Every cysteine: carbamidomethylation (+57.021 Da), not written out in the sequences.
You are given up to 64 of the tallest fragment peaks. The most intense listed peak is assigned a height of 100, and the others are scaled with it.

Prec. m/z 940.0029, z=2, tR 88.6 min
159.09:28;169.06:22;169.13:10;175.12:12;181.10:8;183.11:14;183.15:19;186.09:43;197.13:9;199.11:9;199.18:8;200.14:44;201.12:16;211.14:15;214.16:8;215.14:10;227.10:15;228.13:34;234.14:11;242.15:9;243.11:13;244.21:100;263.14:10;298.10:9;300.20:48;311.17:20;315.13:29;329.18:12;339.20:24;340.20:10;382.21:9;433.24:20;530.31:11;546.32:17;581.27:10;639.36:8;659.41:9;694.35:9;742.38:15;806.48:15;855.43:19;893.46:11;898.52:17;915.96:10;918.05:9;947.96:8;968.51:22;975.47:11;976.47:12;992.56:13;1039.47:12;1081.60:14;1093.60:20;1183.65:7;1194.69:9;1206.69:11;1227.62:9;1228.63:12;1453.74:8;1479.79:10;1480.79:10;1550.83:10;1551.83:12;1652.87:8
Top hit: NLTASDALTWFIIAQSK, probability 99%
PTMs: none
Mass error: +1.3 ppm
Backbone bonds with an ion: 11 of 16
Organism: Entamoeba histolytica
Precursor neutral mass: 1877.991 Da
Annotated peaks: {"y2": 234.14, "y4": 433.24, "y5": 546.32, "y6": 659.41, "y7": 806.48, "y8": 992.56, "y9": 1093.60, "y10": 1206.69, "y13": 1479.79, "y14": 1550.83, "b2": 228.13, "b3": 329.18, "b3-18": 311.17, "b4-18": 382.21, "a2": 200.14, "imm W": 159.09, "y13 isotope": 1480.79, "y14 isotope": 1551.83}

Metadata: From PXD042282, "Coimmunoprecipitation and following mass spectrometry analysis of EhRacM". This one is from Entamoeba histolytica HM-1:IMSS. Sample conditions: strain: HM-1:IMSS; material: trophozoites; genotype: empty vector (pEhEx-HA mock); treatment: DSP crosslinking; medium: BIS medium; extract: anti-HA co-immunoprecipitation eluate. Proteins were cut into peptides with trypsin. Which instrument? Orbitrap Fusion Lumos.